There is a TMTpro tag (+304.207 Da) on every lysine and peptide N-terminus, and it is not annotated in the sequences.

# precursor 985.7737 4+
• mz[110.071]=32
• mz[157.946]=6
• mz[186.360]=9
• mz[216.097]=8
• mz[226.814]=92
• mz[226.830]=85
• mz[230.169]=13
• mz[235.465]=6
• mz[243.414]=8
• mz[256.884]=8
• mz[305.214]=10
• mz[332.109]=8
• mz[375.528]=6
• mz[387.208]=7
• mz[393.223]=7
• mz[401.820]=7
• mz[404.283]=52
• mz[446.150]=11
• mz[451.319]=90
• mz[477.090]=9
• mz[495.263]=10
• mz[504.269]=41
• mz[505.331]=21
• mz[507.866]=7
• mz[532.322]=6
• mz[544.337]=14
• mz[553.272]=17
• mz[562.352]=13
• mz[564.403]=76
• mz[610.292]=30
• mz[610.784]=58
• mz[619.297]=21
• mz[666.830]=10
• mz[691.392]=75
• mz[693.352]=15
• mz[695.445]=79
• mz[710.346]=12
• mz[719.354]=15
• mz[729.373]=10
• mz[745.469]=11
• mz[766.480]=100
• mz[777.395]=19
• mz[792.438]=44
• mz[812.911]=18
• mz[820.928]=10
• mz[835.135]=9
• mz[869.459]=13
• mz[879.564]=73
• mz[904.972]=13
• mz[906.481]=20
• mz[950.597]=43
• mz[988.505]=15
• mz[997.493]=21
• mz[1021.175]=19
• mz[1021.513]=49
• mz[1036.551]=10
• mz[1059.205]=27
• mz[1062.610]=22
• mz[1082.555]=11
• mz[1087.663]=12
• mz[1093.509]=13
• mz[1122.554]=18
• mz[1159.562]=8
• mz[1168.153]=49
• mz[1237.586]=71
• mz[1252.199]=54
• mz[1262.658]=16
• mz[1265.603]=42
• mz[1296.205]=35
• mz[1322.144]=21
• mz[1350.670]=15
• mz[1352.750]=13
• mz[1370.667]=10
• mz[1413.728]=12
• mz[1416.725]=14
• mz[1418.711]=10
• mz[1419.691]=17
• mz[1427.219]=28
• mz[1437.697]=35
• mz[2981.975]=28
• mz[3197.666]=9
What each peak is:
y1 451.319
y2 564.403
y3 695.445
y4 766.480
y5 879.564
y6 950.597
y7 1087.663
y7²⁺ 544.337
y18²⁺ 1168.153
y20²⁺ 1252.199
y20³⁺ 835.135
b1 404.283
b2 505.331
b3 562.352
b4 691.392
b5 792.438
b6 906.481
b8 1122.554
b9 1237.586
b10 1350.670
b11 1437.697
b19²⁺ 1159.562
b21²⁺ 1265.603
b22²⁺ 1322.144
b23²⁺ 1370.667
b24²⁺ 1427.219
b25³⁺ 997.493
b26³⁺ 1021.175
b28³⁺ 1082.555
b11-H2O 1419.691
b24-NH3²⁺ 1418.711
int TN 216.097
int TDD 332.109
int ALAM 387.208
int HALA 393.223
int NTDD 446.150
int PLHAL 532.322
imm. H 110.071
tag ion 305.214
b26³⁺+i 1021.513
Best match: VTGETNTDDLSPAPDAWSRPDIPLHALAMLK [very strong]
Modified residues: only the fixed ones | Calculated mass: 3939.0697 Da | Mass error: -1.0 ppm | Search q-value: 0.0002 | Order not shown by the fragments: T7-D8, P12-A13, P14-R19, P20-D21

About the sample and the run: Proteins were cut into peptides with trypsin. MS instrument: Orbitrap Fusion Lumos.